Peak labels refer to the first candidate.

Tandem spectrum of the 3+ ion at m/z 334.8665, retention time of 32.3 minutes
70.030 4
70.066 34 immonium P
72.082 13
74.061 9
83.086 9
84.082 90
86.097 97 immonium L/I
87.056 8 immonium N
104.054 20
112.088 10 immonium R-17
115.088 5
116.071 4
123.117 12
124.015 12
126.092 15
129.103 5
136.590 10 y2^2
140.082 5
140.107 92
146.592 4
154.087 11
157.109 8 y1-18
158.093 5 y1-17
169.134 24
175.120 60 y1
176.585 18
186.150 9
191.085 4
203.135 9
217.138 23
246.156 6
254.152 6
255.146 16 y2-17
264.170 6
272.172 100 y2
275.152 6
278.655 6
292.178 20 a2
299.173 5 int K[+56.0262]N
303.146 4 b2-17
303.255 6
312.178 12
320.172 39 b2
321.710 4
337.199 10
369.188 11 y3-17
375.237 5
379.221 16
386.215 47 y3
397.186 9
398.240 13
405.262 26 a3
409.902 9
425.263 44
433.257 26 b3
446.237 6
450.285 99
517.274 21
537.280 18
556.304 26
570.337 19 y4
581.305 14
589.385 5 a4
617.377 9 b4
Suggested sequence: RYIK[+56.0262]NPR, probability 90%
Modifications: propionylation on K4
Elemental formula: C45H75N15O11
Calculated mass: 1001.5770 Da
Share of listed intensity explained: 43%
Bond coverage: 5 of 6
Protein match: T-complex protein 1 subunit gamma (CCT3, P49368)
Species: Homo sapiens

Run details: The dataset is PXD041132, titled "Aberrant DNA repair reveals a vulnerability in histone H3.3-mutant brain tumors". Organism of origin: Homo sapiens. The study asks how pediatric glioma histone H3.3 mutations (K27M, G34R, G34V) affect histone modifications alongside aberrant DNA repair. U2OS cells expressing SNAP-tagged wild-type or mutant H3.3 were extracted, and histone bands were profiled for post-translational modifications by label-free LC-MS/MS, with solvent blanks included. Sample details: strain: U2OS; material: cells (histone gel bands from total extract). Proteins were proteolysed with trypsin. How were the spectra acquired? On Q Exactive HF, using HCD.